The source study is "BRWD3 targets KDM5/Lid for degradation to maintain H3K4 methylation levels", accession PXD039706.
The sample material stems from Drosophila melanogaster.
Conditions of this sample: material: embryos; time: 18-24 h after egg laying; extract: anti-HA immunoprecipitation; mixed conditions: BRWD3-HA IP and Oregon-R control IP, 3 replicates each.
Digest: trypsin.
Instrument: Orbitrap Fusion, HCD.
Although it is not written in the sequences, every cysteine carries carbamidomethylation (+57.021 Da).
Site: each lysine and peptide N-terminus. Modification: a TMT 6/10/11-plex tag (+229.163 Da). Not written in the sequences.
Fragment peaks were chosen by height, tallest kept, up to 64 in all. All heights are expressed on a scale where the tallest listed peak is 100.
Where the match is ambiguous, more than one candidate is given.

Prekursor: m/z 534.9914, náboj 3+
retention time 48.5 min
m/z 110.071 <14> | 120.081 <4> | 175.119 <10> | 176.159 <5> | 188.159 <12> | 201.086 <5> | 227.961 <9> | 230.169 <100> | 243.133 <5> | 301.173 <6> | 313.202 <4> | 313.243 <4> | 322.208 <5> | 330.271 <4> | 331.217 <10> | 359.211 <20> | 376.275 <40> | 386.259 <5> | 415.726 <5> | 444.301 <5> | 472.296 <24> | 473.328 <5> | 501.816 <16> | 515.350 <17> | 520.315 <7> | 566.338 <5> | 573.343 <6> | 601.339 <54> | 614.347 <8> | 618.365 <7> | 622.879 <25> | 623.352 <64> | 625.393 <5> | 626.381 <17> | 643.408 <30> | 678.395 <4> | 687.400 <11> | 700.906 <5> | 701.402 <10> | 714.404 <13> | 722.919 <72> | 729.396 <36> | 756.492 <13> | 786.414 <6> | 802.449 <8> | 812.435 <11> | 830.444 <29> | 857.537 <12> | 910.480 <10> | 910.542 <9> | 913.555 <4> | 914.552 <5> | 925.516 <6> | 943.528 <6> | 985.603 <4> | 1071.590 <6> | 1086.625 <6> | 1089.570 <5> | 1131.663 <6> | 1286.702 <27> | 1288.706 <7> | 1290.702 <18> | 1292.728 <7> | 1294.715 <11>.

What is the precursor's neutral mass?
In daltons, 1601.952, from (m/z − 1.00728) × 3.

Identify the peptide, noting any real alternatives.
ELEQTIQRK (prob. 0.99)

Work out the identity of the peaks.
376.275 → y1
501.816 → y6^2+
1131.663 → y7
566.338 → y7^2+
622.879 → y8^2+
359.211 → b1
472.296 → b2
601.339 → b3
729.396 → b4
830.444 → b5
943.528 → b6
1071.590 → b7
614.347 → b8^2+
515.350 → y2-17
643.408 → y3-17
322.208 → y3-17^2+
756.492 → y4-17
857.537 → y5-17
985.603 → y6-17
812.435 → b5-18
925.516 → b6-18
331.217 → a1
444.301 → a2
573.343 → a3
701.402 → a4
802.449 → a5
243.133 → int. LE
230.169 → whole tag